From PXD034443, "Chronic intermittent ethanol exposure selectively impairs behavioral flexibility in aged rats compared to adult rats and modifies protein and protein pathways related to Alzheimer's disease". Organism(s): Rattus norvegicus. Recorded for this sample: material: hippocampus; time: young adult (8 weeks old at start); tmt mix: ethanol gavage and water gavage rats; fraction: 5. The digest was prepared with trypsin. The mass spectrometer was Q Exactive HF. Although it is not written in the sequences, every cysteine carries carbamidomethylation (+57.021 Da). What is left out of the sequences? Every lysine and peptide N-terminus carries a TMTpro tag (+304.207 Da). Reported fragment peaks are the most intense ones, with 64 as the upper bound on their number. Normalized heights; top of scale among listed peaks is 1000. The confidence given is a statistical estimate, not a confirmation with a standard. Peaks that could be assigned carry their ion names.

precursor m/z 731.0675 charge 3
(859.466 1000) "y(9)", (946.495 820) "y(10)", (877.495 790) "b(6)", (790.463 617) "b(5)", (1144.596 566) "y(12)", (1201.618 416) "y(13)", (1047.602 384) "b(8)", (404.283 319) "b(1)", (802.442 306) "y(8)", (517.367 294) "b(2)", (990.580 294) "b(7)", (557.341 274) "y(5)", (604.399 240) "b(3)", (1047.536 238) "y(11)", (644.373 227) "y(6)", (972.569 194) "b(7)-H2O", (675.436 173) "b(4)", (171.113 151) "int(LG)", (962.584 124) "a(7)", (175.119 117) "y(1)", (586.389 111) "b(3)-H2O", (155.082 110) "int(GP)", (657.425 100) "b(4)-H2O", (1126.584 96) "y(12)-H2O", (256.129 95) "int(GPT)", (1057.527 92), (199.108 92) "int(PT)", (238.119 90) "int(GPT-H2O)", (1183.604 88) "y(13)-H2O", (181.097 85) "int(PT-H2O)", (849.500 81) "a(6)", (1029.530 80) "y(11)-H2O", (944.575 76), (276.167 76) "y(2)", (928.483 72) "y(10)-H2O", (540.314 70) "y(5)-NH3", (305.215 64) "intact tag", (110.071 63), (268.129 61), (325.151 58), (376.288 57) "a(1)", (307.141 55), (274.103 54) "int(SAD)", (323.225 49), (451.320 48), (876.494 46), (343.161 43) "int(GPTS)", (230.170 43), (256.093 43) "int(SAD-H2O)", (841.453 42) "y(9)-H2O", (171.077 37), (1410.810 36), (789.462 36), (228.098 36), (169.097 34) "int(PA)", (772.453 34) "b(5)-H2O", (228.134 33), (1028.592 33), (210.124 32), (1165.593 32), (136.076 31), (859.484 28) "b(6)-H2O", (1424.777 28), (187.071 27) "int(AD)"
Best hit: VLSADSLGPTSGASSPAITR
Estimated confidence: 0.99
PTMs: only the fixed ones | Formula: C87[13C]7H160N24[15N]2O33 | Theoretical neutral mass: 2190.1817 Da | Precursor error: -0.5 ppm | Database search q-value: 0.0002 | Taxon: Rattus norvegicus | Measured neutral mass: 2190.181 Da